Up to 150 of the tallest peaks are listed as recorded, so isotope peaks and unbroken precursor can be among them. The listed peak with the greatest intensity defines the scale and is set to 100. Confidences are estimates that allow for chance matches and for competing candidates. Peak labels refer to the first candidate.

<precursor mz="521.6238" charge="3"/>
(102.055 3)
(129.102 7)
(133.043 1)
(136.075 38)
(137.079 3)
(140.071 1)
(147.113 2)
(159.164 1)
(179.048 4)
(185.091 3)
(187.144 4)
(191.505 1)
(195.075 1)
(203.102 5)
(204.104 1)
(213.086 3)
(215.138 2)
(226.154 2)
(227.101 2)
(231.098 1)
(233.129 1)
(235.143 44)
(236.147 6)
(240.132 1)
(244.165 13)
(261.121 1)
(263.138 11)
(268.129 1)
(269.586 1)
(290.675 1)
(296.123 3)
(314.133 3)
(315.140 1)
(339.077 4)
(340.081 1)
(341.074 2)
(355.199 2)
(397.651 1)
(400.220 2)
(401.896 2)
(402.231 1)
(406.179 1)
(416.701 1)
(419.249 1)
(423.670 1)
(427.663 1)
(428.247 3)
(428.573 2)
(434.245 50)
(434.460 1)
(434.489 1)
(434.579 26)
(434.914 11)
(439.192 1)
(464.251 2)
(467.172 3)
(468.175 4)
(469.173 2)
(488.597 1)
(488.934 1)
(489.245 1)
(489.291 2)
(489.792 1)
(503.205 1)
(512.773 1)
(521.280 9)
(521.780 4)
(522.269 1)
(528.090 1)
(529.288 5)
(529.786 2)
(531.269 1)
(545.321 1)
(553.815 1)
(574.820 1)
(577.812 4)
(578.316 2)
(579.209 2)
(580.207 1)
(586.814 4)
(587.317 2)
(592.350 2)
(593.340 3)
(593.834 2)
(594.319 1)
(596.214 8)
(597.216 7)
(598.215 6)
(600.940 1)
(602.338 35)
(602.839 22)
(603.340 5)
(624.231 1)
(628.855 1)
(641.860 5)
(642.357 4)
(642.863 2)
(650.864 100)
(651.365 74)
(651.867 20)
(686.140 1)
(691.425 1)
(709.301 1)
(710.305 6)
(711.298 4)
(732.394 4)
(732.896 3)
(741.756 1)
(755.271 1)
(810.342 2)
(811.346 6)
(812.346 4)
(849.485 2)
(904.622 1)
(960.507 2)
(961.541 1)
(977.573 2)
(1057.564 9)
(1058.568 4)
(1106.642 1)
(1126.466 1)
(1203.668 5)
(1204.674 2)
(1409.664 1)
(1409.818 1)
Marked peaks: 147.113 y1 +K; 244.165 y2 +P; 464.251 y4 +GY; 592.350 y5 +K; 849.485 y7 +KE; 977.573 y8 +K; 489.291 y8^2; 553.815 y9^2 +E; 1203.668 y10 +P; 602.338 y10^2; 401.896 y10^3; 650.864 y11^2 +P; 434.245 y11^3; 732.394 y12^2 +Y; 488.597 y12^3; 263.138 b2 +VY; 129.102 y1-18; 226.154 y2-18; 593.340 y10-18^2; 593.834 y10-17^2; 641.860 y11-18^2; 235.143 a2; 227.101 internal PE; 233.129 internal YP-28; 261.121 internal YP; 355.199 internal PEK; 102.055 E immonium; 136.075 Y immonium; 137.079 Y immonium 13C; 236.147 a2 13C; 402.231 y10^3 13C; 434.579 y11^3 13C; 434.914 y11^3 13C2; 488.934 y12^3 13C; 489.792 y8^2 13C; 602.839 y10^2 13C; 603.340 y10^2 13C2; 642.357 y11-18^2 13C; 642.863 y11-18^2 13C2; 651.365 y11^2 13C; 651.867 y11^2 13C2; 732.896 y12^2 13C; 1204.674 y10 13C
Proposed peptide: VYPPEKKEKGYPK (confidence 99%)
Formula: C74H115N17O20
Calculated mass: 1561.8504 Da
Intensity explained: 74%
Cleavages seen: 10 of 12
Source protein: Hemopexin (HPX, P02790)
Residues: 118-130
Protein's organism: Homo sapiens
Order not shown by the fragments: K7-E8, G10-Y11

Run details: The sample is from Homo sapiens. Method used for fragmentation: HCD.